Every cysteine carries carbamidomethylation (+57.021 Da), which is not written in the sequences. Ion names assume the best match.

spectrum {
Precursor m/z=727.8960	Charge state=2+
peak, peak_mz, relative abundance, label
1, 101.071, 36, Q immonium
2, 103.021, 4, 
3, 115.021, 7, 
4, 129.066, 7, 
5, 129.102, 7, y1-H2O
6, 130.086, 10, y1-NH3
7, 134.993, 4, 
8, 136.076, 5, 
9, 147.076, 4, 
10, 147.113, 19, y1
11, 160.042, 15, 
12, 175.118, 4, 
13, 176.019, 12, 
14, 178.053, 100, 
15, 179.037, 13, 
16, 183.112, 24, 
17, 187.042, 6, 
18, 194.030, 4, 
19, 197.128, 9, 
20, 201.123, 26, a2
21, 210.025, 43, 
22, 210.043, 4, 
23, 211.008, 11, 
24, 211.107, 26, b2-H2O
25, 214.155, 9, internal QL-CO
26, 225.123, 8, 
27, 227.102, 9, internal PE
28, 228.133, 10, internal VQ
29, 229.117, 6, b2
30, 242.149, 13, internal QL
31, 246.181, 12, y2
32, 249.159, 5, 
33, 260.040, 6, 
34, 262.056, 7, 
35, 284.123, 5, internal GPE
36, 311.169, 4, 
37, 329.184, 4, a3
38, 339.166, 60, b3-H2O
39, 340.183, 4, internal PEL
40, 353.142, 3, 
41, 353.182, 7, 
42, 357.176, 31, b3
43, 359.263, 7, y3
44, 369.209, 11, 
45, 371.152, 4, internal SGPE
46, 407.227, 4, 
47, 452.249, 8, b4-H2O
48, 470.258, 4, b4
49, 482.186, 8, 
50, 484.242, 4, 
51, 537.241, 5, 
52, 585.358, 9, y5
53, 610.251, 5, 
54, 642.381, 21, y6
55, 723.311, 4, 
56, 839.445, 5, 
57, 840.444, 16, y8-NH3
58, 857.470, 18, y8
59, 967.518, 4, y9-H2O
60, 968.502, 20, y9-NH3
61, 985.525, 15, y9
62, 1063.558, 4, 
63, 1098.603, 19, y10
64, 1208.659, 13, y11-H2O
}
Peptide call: EVQLQQSGPELVK
Confidence in the match: 0.99
Next best: none close
PTMs: none
Calculated monoisotopic mass: 1453.7777 Da
Mass error: -0.1 ppm
Backbone bonds with an ion: 9 of 12
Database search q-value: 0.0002
Measured neutral mass: 1453.777 Da

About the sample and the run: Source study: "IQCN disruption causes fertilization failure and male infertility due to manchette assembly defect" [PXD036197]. The sample analysed here came from Mus musculus. The study examines how loss of the IQ-motif protein IQCN causes sperm head defects and fertilization failure. Calmodulin was immunoprecipitated from testes of wild-type and Iqcn knockout mice (two per group) and co-precipitated proteins were quantified label-free by LC-MS to find calmodulin-binding proteins altered by IQCN loss. Conditions of this sample: strain: C57BL/6J; material: testis; time: 8 weeks of age; extract: calmodulin immunoprecipitation eluate. Digestion of the proteins employed trypsin. What were the spectra measured on? Q Exactive HF. Fragments with a clear isotope pattern were recalculated as singly charged ions.